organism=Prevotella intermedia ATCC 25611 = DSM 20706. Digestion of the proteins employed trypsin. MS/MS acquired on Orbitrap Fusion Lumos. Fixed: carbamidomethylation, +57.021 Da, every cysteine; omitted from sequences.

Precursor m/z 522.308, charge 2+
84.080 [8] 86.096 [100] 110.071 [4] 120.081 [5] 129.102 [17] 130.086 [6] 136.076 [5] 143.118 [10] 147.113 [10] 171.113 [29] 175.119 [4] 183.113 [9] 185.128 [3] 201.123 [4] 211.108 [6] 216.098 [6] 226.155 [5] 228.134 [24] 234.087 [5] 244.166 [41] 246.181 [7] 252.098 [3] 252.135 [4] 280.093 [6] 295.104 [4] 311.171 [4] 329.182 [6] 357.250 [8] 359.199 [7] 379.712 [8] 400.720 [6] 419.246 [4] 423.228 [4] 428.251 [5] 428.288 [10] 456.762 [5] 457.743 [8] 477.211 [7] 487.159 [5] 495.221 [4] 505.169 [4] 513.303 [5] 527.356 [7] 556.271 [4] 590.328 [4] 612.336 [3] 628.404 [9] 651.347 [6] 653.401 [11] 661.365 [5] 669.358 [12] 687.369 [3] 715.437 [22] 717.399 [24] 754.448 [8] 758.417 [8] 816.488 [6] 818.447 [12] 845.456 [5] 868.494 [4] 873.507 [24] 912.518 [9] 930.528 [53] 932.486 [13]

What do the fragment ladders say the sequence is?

Given a precursor m/z of 522.308 and a charge of 2+, the neutral mass equals 1042.601 Da.

With water plus a proton (19.018) as the starting point, the y ladder from the C-terminus reads:
y1 147.113: +128.095 = K
y2 244.166: +97.053 = P
y3 357.250: +113.084 = L/I
y4 428.288: +71.038 = A
y5 527.356: +99.068 = V
y6 628.404: +101.048 = T
y7 715.437: +87.033 = S
y8 816.488: +101.051 = T
y9 873.507: +57.019 = G
y10 930.528: +57.021 = G
Taking the last y ion from MH+ leaves 113.08 = L/I

b series, read from the N-terminus, beginning at a proton (1.007):
b2 171.113: +170.106 = maybe A + V, or G + L/I; order not shown
b3 228.134: +57.021 = G
b4 329.182: +101.048 = T
b ion 687.369: +358.187 = residues left unassigned
Subtracting water and the last b ion from MH+: 338.23 = residues left unassigned

The peptide comes out as LGGTSTVALPK, calculated mass 1042.602 Da. These steps cannot tell L from I.

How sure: very strong, 99%
Marked peaks:
147.11	y1
244.17	y2
357.25	y3
428.29	y4
527.36	y5
628.40	y6
715.44	y7
816.49	y8
873.51	y9
930.53	y10
171.11	b2
228.13	b3
329.18	b4
687.37	b8
129.10	y1-H2O
130.09	y1-NH3
226.16	y2-H2O
428.25	y9-H2O++
912.52	y10-H2O
456.76	y10-H2O++
311.17	b4-H2O
669.36	b8-H2O
143.12	a2
513.30	parent-H2O++
185.13	int AL
216.10	int GGT
84.08	immonium K-NH3
86.10	immonium L/I
Further peaks fit a co-eluting peptide: LSSPATLNSR/2 at m/z 523.29, with y1 175.12, b2 201.12, y5 590.33, y6 661.37, y7 758.42, y9 932.49